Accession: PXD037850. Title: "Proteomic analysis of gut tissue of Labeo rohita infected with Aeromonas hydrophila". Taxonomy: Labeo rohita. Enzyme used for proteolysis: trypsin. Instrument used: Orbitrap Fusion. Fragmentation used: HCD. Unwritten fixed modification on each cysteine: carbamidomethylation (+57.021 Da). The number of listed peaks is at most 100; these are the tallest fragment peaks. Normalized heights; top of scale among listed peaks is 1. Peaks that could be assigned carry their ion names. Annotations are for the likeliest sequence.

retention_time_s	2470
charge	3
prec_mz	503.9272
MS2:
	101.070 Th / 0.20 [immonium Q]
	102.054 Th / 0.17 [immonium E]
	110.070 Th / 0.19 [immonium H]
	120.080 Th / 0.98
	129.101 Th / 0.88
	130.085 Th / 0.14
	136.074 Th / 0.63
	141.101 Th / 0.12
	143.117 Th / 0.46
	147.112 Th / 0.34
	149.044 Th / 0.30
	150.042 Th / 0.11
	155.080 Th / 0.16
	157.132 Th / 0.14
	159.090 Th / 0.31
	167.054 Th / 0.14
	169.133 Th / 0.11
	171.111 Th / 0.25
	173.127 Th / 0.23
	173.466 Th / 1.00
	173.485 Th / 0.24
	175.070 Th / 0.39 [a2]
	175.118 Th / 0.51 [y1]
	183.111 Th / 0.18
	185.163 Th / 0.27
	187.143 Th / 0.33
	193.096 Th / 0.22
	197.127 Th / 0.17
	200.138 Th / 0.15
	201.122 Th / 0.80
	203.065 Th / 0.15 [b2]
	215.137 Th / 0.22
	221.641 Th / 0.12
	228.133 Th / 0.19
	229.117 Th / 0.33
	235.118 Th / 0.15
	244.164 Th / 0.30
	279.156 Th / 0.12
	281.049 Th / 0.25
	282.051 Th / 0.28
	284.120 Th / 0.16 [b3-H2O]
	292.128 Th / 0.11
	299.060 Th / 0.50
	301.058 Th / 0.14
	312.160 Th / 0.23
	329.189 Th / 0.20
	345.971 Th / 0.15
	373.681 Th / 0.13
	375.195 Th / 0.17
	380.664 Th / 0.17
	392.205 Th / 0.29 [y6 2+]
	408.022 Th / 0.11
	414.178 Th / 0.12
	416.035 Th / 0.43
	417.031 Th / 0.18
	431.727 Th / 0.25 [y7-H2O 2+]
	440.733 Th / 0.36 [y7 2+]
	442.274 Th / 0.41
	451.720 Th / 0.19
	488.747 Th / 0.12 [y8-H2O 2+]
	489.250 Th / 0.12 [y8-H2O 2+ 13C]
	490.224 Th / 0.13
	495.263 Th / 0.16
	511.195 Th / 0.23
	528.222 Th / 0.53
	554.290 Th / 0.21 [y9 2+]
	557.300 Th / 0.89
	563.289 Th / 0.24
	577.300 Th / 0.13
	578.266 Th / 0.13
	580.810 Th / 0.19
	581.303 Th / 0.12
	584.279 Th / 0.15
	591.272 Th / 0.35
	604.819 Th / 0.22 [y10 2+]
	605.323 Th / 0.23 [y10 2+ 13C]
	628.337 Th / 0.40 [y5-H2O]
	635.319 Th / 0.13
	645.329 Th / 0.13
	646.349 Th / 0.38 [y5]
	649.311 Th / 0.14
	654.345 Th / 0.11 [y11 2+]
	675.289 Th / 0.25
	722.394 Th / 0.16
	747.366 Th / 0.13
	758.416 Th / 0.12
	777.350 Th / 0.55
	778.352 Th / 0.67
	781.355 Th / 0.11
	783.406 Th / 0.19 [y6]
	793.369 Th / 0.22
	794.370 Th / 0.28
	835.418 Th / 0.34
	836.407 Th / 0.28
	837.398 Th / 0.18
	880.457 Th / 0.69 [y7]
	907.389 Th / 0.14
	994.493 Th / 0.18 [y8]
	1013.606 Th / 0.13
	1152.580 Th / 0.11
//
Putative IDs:
1) DSVTLNPHTEIQR [99%]
Mods: none
Chemical formula: C63H104N20O23
Calculated monoisotopic mass: 1508.7583 Da
Precursor mass error: +1.0 ppm
Share of listed intensity explained: 21%
Cleavages seen: 8 of 12
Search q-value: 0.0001
Protein's organism: Labeo rohita
Precursor neutral mass: 1508.760 Da
Order taken from the database: D1-S2, T9-Q12